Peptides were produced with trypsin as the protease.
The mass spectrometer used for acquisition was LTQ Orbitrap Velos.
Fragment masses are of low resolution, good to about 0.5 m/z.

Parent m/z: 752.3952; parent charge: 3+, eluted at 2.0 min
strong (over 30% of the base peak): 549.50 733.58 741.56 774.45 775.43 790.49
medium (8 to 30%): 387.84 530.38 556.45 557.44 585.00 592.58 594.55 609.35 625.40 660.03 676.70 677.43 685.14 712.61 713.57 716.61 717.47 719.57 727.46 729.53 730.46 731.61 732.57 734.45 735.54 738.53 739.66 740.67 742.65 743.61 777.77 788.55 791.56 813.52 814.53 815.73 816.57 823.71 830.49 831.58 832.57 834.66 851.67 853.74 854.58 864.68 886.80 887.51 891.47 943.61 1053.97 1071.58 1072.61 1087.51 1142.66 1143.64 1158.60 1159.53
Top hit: none found